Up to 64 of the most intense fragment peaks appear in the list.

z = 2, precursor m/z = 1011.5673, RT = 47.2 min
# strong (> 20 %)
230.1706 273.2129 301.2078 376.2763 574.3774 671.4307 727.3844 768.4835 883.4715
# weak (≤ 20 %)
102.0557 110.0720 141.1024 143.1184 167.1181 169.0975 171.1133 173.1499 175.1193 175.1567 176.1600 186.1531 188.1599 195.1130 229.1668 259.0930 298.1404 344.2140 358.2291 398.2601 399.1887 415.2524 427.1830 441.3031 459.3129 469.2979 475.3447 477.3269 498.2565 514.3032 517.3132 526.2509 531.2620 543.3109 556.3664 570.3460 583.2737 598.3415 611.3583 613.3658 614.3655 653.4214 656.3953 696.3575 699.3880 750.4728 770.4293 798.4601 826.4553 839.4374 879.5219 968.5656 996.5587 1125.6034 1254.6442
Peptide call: [TMT6plex]-APAEEVGIEEPPPTK[TMT6plex], near certain
PTMs: a TMT 6/10/11-plex tag on the N-terminus and a TMT 6/10/11-plex tag on K15
Calculated monoisotopic mass: 2021.1087 Da
Species: Mus musculus
Measured neutral mass: 2021.120 Da
Labelled peaks: intact tag at 230.1706 | y5 at 768.4835 | y4 at 671.4307 | b1 at 301.2078 | y3 at 574.3774 | b5 at 727.3844 | a1 at 273.2129 | y1 at 376.2763 | b7 at 883.4715 | b4 at 598.3415 | int. PAEE at 427.1830 | int. PAE at 298.1404 | b6 at 826.4553 | a5 at 699.3880 | b9 at 1125.6034 | b3 at 469.2979 | int. PA at 169.0975 | b8 at 996.5587 | b10 at 1254.6442 | a4 at 570.3460 | int. EE at 259.0930 | int. PAEEV at 526.2509 | int. PAEEVG at 583.2737 | a3 at 441.3031 | y6-18 at 879.5219 | a6 at 798.4601 | int. PP at 195.1130 | y2 at 477.3269 | a8 at 968.5656 | b2 at 398.2601 | int. PA-28 at 141.1024 | int. GI at 171.1133 | int. GI-28 at 143.1184 | imm E at 102.0557 | y5-18 at 750.4728 | y4-18 at 653.4214 | int. PP-28 at 167.1181 | y3-18 at 556.3664 | y2-18 at 459.3129

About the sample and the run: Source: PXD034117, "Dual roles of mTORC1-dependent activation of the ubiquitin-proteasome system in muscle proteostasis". The sample was sourced from Mus musculus. Recorded for this sample: material: skeletal muscle. Digestion protease: trypsin. The measurements were made on Q Exactive HF.